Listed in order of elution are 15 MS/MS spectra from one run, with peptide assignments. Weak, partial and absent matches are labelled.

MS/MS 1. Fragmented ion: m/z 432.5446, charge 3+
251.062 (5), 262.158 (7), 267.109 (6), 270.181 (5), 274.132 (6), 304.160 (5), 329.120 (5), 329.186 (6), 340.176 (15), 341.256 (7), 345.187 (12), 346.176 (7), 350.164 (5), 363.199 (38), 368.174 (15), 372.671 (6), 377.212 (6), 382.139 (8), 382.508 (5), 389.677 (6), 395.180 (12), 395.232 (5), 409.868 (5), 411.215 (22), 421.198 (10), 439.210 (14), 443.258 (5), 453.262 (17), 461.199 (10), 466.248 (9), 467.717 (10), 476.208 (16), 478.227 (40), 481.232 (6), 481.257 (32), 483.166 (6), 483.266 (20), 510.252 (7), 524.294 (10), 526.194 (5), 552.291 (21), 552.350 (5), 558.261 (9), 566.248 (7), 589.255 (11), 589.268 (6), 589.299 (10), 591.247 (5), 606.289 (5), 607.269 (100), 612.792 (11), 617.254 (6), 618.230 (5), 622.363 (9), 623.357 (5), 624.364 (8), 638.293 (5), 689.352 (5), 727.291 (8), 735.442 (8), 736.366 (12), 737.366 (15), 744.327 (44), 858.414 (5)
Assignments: {"y3": 363.199, "y4": 478.227, "y5": 607.269, "y6": 744.327, "y6^2+": 372.671, "y10^2+": 612.792, "b4": 439.210, "b5": 552.291, "b6": 689.352, "y3-H2O": 345.187, "y3-NH3": 346.176, "y4-NH3": 461.199, "y5-H2O": 589.255, "b3-H2O": 274.132, "b4-H2O": 421.198, "a4": 411.215, "internal HE": 267.109, "internal HT[-18.0106]F-H2O": 350.164, "internal HT[-18.0106]F": 368.174, "internal HED": 382.139, "internal HT[-18.0106]FI": 481.257}
Match: AHT[-18.0106]FIHEDTSR
Match probability: 0.85
Not ruled out: something unlisted 0.15
Calculated monoisotopic mass: 1294.6054 Da
Matched intensity: 56%
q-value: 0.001

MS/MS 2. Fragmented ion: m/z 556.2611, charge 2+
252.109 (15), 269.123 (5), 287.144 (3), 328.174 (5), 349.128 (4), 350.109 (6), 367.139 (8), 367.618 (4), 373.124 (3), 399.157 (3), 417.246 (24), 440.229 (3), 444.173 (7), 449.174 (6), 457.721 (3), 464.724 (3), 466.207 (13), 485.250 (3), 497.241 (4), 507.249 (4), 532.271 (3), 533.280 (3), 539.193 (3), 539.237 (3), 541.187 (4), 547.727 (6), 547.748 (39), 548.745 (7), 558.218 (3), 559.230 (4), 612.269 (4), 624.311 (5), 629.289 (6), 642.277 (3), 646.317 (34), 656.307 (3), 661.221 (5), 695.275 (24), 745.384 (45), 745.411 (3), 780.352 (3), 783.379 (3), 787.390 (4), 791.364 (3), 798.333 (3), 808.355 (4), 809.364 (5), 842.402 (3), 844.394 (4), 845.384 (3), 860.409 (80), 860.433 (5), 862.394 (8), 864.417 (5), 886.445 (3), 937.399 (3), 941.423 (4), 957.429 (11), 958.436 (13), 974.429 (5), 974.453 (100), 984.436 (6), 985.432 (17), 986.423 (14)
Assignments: {"y3": 417.246, "y4": 532.271, "y5": 646.317, "y6": 745.384, "y7": 860.409, "y8": 974.453, "b2": 252.109, "b3": 367.139, "b4": 466.207, "b6": 695.275, "b7": 808.355, "b8": 937.399, "y5-NH3": 629.289, "y7-H2O": 842.402, "y8-NH3": 957.429, "b3-H2O": 349.128, "b3-NH3": 350.109, "b4-NH3": 449.174, "parent-NH3^2+": 547.748, "internal DVND": 444.173, "y8-NH3 13C": 958.436}
Match: HNDVNDLER
Match probability: 0.75
Not ruled out: something unlisted 0.25

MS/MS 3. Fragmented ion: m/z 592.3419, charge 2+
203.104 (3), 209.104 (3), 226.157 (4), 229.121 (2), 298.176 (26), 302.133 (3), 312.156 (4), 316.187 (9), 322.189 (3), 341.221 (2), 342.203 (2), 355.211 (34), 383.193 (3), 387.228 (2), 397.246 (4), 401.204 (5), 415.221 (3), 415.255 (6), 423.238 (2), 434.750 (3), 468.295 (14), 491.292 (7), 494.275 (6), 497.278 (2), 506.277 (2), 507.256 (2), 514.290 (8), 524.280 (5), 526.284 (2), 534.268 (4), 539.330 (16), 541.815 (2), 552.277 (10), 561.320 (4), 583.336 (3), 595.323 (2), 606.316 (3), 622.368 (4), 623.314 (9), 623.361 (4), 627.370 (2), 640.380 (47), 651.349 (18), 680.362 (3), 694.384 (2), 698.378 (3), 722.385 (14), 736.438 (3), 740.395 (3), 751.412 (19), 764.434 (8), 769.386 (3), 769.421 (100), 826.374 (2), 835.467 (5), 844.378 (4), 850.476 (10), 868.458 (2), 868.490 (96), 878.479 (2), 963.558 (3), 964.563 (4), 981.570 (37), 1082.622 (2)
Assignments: -
Match: no reliable match

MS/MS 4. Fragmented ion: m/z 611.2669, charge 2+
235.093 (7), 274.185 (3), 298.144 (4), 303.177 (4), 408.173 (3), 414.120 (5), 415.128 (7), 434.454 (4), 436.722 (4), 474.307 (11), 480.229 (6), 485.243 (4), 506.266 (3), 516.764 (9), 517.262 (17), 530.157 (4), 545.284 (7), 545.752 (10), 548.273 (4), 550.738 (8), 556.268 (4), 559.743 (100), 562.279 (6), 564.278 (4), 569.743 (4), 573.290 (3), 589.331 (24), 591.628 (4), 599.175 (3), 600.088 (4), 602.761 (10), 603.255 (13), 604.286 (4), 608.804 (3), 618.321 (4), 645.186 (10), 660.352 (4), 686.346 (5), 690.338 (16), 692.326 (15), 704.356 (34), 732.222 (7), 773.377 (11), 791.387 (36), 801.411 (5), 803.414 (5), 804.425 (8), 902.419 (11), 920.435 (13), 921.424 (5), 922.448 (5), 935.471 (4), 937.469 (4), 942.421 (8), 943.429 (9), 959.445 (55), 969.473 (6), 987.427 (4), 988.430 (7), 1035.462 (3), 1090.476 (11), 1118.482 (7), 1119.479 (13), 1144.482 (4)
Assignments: {"y2": 274.185, "y4": 474.307, "y5": 589.331, "y6": 704.356, "y7": 791.387, "y8": 902.419, "y9": 959.445, "y9^2+": 480.229, "y10": 1090.476, "y10^2+": 545.752, "y6-H2O": 686.346, "y7-H2O": 773.377, "y9-NH3": 942.421, "a2": 235.093, "parent-NH3^2+": 602.761, "y9-NH3 13C": 943.429}
Match: MMGE[-18.0106]SDDSLVR
Match probability: 0.40
Not ruled out: MMGE[-18.0106]SDDSIVR 0.40; something unlisted 0.20
Leucine and isoleucine cannot be told apart here.

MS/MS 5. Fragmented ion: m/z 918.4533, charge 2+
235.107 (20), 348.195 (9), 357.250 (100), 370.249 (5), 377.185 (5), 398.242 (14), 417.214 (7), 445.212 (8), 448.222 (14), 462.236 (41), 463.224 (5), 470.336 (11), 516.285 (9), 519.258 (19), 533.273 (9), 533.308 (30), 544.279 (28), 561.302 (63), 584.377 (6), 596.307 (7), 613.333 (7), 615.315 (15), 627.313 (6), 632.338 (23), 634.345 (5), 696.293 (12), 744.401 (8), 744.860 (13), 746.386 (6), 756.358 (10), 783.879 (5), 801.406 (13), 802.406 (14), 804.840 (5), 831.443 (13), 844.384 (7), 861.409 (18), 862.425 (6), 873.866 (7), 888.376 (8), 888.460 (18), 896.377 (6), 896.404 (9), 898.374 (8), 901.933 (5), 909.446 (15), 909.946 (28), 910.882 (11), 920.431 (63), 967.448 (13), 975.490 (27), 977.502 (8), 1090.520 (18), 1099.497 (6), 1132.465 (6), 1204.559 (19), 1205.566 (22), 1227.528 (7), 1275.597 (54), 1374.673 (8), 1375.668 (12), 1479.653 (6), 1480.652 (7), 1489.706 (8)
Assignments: {"y3": 357.250, "y6": 744.401, "y7": 831.443, "y8": 888.460, "y9": 975.490, "y10": 1090.520, "y11": 1204.559, "y12": 1275.597, "y13": 1374.673, "y14^2+": 744.860, "y15^2+": 801.406, "b2": 235.107, "b3": 348.195, "b4": 462.236, "b5": 561.302, "b6": 632.338, "b7": 746.386, "b8": 861.409, "b14": 1479.653, "b4-NH3": 445.212, "b5-NH3": 544.279, "b6-NH3": 615.315, "b8-NH3": 844.384, "a5": 533.308, "parent-H2O^2+": 909.446, "parent-NH3^2+": 909.946, "internal AINV": 398.242, "y11 13C": 1205.566, "y13 13C": 1375.668, "b14 13C": 1480.652}
Match: YAINVANDSGSC[+71.0371]NVPLK
Match probability: 0.70
Not ruled out: something unlisted 0.30

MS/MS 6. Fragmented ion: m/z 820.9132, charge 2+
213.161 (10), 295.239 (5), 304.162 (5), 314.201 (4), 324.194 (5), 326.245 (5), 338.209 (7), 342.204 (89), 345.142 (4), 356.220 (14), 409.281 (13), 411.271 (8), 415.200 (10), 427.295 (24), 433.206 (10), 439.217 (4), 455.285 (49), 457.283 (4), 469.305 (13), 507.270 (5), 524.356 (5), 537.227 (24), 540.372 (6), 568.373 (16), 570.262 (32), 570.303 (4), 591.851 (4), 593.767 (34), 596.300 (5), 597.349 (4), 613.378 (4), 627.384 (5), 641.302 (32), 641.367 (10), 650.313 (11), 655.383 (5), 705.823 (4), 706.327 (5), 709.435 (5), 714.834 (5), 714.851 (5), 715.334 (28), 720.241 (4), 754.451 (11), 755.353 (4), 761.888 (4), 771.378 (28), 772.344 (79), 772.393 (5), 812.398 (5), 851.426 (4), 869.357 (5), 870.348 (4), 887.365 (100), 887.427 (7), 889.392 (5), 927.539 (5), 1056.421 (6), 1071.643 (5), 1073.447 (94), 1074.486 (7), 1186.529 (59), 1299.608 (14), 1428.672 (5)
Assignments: -
Match: no confident match

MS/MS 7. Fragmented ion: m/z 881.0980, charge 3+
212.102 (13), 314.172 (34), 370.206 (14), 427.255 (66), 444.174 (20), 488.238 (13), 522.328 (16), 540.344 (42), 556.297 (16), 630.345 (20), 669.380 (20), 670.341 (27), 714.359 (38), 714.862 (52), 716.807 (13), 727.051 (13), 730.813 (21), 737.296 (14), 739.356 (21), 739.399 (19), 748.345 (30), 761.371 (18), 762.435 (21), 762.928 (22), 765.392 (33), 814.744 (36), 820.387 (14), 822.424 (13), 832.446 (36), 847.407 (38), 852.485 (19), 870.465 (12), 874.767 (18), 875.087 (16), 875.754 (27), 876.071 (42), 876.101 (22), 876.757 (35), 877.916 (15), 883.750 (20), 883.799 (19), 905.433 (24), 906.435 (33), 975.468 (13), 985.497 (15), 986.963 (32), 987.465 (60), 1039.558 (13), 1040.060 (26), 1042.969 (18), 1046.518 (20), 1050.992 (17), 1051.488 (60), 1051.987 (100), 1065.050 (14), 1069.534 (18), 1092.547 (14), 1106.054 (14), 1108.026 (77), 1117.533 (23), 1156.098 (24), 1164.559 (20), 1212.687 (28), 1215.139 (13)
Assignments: {"y7": 870.465, "y13^2+": 739.399, "y16^2+": 905.433, "y17^2+": 986.963, "y18^2+": 1051.488, "y19^2+": 1108.026, "y20^2+": 1164.559, "b3": 314.172, "b4": 427.255, "b5": 540.344, "b6": 669.380, "b7": 832.446, "y18-NH3^2+": 1042.969, "b5-H2O": 522.328, "b16-NH3^2+": 877.916, "y17^2+ 13C": 987.465, "y18^2+ 13C": 1051.987}
Match: EALLIEYC[+57.0215]N[+0.9840]GGSLHNVLELPENR
Match probability: 0.60
Not ruled out: something unlisted 0.40

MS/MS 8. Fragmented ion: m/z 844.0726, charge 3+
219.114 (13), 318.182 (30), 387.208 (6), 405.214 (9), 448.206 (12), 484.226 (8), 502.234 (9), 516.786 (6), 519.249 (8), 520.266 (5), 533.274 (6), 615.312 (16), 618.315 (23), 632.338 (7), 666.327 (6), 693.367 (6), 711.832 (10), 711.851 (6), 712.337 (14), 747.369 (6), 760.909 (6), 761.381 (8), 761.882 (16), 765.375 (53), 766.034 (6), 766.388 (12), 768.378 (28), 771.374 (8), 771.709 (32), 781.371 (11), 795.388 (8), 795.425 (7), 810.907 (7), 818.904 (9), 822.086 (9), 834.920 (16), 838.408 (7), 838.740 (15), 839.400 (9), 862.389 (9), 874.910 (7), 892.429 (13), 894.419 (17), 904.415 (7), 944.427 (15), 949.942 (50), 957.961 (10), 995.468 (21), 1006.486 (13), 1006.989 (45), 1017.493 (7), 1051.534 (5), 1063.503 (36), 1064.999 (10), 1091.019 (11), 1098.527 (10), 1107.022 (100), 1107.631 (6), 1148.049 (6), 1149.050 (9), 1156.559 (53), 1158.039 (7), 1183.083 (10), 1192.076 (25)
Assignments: {"y9": 995.468, "y13^2+": 761.381, "y14^2+": 834.920, "y17^2+": 1006.486, "y18^2+": 1063.503, "y19^2+": 1107.022, "y20^2+": 1156.559, "y20^3+": 771.374, "y21^2+": 1192.076, "b2": 219.114, "b3": 318.182, "b4": 405.214, "b5": 519.249, "b8": 862.389, "b12^2+": 711.832, "b13^2+": 768.378, "b16^2+": 949.942, "y19-NH3^2+": 1098.527, "y20-NH3^2+": 1148.049, "y21-H2O^2+": 1183.083, "b4-H2O": 387.208, "b5-NH3": 502.234, "parent-NH3^3+": 838.408, "b12^2+ 13C": 712.337, "parent-NH3^3+ 13C": 838.740}
Match: FAVSNAE[+14.0157]EFRQELSEFGVDDVK
Match probability: 0.20
Not ruled out: FAVSNAEE[+14.0157]FRQELSEFGVDDVK 0.20; something unlisted 0.60
Localization is not certain.

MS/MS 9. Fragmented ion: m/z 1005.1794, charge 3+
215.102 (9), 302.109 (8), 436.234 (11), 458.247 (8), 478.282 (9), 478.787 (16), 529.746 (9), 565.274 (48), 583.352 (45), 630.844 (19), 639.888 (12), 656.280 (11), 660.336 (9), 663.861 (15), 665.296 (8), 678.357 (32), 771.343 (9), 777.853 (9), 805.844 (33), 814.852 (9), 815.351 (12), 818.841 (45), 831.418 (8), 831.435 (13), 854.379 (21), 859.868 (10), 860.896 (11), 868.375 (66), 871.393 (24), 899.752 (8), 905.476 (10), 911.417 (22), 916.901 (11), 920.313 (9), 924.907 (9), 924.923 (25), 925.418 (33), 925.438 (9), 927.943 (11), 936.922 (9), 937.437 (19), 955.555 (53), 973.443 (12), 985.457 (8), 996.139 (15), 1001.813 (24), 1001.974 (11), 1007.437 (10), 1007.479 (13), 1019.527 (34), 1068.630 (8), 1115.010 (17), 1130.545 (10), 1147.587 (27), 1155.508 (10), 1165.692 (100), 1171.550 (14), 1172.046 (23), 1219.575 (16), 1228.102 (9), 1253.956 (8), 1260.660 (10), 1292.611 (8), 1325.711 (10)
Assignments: {"y9": 955.555, "y9^2+": 478.282, "y10": 1068.630, "y11": 1165.692, "y11^2+": 583.352, "y12^2+": 639.888, "b7": 831.435, "b14^2+": 818.841, "b15^2+": 868.375, "b16^2+": 924.923, "b17^2+": 973.443, "b15-NH3^2+": 859.868, "b16^2+ 13C": 925.418}
Match: KTMLEDLGMDEEEDVIPLPNVNSAILK
Match probability: 0.60
Not ruled out: something unlisted 0.40

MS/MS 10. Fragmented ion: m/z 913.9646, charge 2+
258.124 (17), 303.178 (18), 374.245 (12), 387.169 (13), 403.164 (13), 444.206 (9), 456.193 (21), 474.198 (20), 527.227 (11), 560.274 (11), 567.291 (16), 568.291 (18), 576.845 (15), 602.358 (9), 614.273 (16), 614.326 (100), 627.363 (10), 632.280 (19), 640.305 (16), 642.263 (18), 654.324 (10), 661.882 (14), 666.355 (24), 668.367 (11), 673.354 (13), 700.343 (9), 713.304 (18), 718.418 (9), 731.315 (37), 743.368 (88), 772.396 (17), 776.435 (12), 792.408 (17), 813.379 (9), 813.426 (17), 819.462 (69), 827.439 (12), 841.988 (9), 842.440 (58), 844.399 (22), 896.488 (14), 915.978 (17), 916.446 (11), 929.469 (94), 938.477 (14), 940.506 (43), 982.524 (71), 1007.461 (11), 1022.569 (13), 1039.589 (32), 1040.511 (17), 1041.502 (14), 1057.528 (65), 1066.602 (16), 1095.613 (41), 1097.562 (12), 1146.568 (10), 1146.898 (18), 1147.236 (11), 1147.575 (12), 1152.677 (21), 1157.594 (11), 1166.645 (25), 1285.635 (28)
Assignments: {"y7": 819.462, "y8": 982.524, "y9": 1095.613, "y10": 1166.645, "b2": 258.124, "b3": 387.169, "b4": 474.198, "b6": 731.315, "b7": 844.399, "b8": 1007.461, "b4-H2O": 456.193, "b5-H2O": 642.263, "b6-H2O": 713.304, "internal FLI": 374.245, "internal WES": 403.164, "internal PSDFL": 560.274, "internal PSDFLI": 673.354}
Match: AWESWAIYPSDFLIK with an M+1 precursor
Match probability: 0.99
Calculated monoisotopic mass: 1824.9087 Da
Matched intensity: 29%
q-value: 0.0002

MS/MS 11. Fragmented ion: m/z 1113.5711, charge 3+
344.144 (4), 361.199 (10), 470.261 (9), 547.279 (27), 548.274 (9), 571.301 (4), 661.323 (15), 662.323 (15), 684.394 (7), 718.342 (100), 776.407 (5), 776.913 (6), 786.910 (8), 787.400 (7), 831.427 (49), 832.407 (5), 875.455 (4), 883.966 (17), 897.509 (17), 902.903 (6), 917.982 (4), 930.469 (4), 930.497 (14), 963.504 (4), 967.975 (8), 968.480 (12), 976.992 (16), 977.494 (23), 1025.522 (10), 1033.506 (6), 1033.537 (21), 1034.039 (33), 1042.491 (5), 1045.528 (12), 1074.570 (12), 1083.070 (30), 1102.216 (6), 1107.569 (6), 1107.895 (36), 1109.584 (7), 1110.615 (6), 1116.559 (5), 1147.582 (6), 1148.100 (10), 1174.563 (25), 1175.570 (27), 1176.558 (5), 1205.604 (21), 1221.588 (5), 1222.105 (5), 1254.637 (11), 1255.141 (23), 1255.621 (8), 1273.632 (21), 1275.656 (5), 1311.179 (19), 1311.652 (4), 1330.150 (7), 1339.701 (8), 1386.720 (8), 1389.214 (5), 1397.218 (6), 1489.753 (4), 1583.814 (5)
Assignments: {"y2": 361.199, "y3": 547.279, "y4": 661.323, "y5": 718.342, "y6": 831.427, "y7": 930.497, "y8": 1045.528, "y9": 1174.563, "y10": 1273.632, "y11": 1386.720, "y12^2+": 786.910, "y20^2+": 1221.588, "b4": 470.261, "b5": 571.301, "b6": 684.394, "b8": 897.509, "b10": 1109.584, "b14^2+": 776.407, "b16^2+": 883.966, "b17^2+": 976.992, "b18^2+": 1033.537, "b19^2+": 1083.070, "b20^2+": 1147.582, "b22^2+": 1254.637, "b23^2+": 1311.179, "b24^2+": 1339.701, "b26^2+": 1489.753, "y10-H2O": 1255.621, "b16-NH3^2+": 875.455, "b17-H2O^2+": 967.975, "b17-NH3^2+": 968.480, "b19-NH3^2+": 1074.570, "parent-H2O^3+": 1107.569, "parent-NH3^3+": 1107.895, "internal VED": 344.144, "b14^2+ 13C": 776.913, "b17^2+ 13C": 977.494, "b18^2+ 13C": 1034.039, "y9 13C": 1175.570, "b22^2+ 13C": 1255.141}
Match: LLNETLGRPDSVQQNTWLVEDVIGNWWR
Match probability: 0.99
Calculated monoisotopic mass: 3337.6844 Da
Matched intensity: 81%
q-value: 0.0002

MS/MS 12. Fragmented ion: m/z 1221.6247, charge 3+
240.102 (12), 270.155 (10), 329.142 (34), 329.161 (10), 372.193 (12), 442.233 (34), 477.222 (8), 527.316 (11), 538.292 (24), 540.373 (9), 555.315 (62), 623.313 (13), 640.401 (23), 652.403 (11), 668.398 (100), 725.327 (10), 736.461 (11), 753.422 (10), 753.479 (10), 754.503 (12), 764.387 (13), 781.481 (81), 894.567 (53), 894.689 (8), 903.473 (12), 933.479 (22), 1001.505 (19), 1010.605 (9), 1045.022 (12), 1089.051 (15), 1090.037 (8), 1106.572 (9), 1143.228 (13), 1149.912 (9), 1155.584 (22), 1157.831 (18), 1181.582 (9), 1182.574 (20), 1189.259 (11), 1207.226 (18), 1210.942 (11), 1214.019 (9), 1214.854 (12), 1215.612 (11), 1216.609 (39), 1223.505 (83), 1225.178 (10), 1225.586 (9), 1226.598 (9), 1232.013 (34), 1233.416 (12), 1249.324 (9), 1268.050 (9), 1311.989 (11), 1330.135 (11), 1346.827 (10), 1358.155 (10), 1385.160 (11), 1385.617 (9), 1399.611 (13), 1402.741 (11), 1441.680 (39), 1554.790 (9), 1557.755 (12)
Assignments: {"y20^2+": 1181.582, "y23^2+": 1385.160, "y24^2+": 1441.680, "y26^2+": 1554.790, "b3": 329.142, "b4": 442.233, "b5": 555.315, "b6": 668.398, "b7": 781.481, "b8": 894.567, "b5-NH3": 538.292, "a5": 527.316, "a6": 640.401, "parent-H2O^3+": 1215.612}
Match: AQELLLILDEYWALHPELHEIPIYYASSLAK + an aluminium ion in place of three protons (+23.958 Da) (site open)
Match probability: 0.40
Not ruled out: something unlisted 0.60

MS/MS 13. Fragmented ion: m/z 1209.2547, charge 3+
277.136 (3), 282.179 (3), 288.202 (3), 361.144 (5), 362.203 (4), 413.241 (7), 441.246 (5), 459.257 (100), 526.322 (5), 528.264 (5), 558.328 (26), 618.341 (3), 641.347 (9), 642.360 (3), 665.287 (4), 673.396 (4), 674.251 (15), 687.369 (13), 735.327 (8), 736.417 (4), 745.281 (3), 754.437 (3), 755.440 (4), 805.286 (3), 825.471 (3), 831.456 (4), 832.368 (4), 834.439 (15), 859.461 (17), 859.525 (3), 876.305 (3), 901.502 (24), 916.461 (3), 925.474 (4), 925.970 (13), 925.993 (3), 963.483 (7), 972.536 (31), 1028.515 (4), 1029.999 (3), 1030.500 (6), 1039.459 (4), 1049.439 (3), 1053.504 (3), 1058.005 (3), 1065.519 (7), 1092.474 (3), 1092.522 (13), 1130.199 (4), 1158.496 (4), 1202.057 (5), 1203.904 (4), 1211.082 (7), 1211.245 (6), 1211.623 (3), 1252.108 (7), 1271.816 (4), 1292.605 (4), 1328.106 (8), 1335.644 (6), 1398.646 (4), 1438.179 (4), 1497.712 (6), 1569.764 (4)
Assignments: {"y3": 362.203, "y4": 459.257, "y5": 558.328, "y6": 687.369, "y7": 834.439, "y8": 963.483, "y9": 1092.522, "y12": 1497.712, "y16^2+": 925.474, "b4": 413.241, "b5": 526.322, "b6": 641.347, "b7": 754.437, "b8": 901.502, "b9": 972.536, "y4-H2O": 441.246, "y16-H2O^2+": 916.461, "b7-H2O": 736.417, "b7 13C": 755.440, "y16^2+ 13C": 925.970}
Match: IIGEIDLFAPIEN[+0.9840]SDM[+15.9949]PALAYEIEEFEVPSQK with an M+1 precursor
Match probability: 0.50
Not ruled out: IIGEIDLFAPIENSDM[+15.9949]PALAYEIEEFEVPSQK with an M+2 precursor 0.30; IIGEIDLFAP[+15.9949]IENSDMPALAYEIEEFEVPSQK with an M+2 precursor 0.05

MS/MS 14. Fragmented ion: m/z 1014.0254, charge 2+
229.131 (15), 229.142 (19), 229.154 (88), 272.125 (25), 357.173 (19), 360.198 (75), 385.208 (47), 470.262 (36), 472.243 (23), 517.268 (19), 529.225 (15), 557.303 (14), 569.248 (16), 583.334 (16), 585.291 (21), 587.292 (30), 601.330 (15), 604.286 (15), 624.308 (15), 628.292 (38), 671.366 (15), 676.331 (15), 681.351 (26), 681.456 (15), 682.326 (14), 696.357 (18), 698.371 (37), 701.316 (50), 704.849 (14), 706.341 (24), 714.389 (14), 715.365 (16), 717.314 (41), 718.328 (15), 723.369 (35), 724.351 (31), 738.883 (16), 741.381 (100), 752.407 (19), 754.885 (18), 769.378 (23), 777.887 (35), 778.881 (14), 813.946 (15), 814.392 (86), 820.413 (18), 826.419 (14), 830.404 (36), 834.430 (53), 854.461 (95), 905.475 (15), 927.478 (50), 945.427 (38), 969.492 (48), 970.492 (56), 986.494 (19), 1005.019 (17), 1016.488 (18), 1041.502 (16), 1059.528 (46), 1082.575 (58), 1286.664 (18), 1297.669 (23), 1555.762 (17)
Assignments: {"y2": 229.154, "y3": 360.198, "y5": 601.330, "y11": 1286.664, "b3": 272.125, "b4": 385.208, "b6": 628.292, "b7": 741.381, "b8": 854.461, "b9": 969.492, "b10": 1082.575, "b12": 1297.669, "y7-NH3": 814.392, "b7-H2O": 723.369, "b7-NH3": 724.351, "parent-H2O^2+": 1005.019, "internal LDQL": 470.262, "internal TEQL": 472.243, "b9 13C": 970.492}
Match: GVDLDQLLDLNTEQLMPL
Match probability: 0.99
Calculated monoisotopic mass: 2026.0293 Da
Matched intensity: 47%
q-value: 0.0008
Specificity: one end was not made by the enzyme

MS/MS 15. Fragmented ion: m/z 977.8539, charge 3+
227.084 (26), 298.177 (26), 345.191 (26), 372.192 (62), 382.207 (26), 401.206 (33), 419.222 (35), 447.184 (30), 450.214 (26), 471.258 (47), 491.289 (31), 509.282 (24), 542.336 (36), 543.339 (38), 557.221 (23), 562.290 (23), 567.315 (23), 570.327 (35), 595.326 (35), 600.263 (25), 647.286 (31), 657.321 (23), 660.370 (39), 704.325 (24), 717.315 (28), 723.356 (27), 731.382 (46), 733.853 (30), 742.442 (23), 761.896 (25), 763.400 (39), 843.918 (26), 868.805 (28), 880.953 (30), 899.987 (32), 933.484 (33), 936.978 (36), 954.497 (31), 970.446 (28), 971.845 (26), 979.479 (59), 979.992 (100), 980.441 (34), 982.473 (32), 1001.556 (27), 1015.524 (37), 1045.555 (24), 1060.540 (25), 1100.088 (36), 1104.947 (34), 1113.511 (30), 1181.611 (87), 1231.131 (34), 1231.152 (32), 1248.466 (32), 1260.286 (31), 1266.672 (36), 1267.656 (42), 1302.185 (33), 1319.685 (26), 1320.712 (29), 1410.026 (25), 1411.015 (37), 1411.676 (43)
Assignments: {"y4": 419.222, "y7": 660.370, "y10": 1001.556, "y21^2+": 1100.088, "y22^2+": 1181.611, "y23^2+": 1231.152, "y24^2+": 1266.672, "y25^2+": 1302.185, "b6": 471.258, "b7": 570.327, "b5-H2O": 382.207, "parent-H2O^3+": 971.845, "internal TAEV": 401.206}
Match: VGATAAVYTAAILEYLTAEVLELAGNASK with a sodium ion in place of a proton (+21.982 Da); the site is not settled
Match probability: 0.40
Not ruled out: something unlisted 0.60

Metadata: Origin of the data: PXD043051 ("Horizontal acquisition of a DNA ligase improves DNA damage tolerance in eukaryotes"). The sample derives from Adineta vaga. The sample: material: whole animal soluble protein extract. For digestion, trypsin was used. The instrument was timsTOF Pro.